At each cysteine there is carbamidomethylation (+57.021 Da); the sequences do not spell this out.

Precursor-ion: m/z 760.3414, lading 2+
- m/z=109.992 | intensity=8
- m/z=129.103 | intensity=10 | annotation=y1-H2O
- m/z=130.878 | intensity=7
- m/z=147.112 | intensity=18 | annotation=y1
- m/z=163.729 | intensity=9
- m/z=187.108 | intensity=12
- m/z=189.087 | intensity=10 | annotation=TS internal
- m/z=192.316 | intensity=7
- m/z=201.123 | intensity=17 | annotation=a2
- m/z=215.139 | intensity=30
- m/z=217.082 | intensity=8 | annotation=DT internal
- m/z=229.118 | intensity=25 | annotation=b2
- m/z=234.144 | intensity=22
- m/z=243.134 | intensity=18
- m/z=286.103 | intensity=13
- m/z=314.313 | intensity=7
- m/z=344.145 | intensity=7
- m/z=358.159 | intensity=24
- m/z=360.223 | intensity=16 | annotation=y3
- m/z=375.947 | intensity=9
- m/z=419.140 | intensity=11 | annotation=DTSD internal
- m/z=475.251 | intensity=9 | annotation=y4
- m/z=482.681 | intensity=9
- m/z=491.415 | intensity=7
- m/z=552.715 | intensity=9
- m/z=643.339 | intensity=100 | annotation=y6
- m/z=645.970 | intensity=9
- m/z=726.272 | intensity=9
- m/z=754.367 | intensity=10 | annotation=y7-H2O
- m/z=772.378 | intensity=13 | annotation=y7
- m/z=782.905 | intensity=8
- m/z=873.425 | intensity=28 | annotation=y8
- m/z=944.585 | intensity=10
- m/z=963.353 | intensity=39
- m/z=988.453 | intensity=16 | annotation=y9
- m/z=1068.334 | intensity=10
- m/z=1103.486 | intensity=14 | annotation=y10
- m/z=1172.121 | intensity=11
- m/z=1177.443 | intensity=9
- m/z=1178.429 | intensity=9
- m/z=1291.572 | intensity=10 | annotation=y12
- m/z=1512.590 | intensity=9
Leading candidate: LDTSDDTEPADNVK
Confidence: 0.99
Modifications: none | Monoisotopic mass: 1518.6686 Da | Intensity explained: 50% | Protein: Carotenoid-cleaving dioxygenase, mitochondrial (BCO2, A0A671YIU8) | Residues: 6-19 | Taxon: Sparus aurata | Order not shown by the fragments: L1-D2, T3-S4, P9-A10, N12-V13

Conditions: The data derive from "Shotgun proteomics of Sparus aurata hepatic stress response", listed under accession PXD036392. Species sampled: Sparus aurata. Liver proteins extracted in urea/thiourea/CHAPS, cleaned up, SP3 digestion with Trypsin/LysC; 500 ng peptides on nanoLC (50 cm C18 EASY-Spray) coupled to Q Exactive, positive-mode DDA top-10 HCD, label-free. The sample: material: liver; trial: overcrowding; time: 54 days. The proteins underwent trypsin digestion. The instrument was Q Exactive.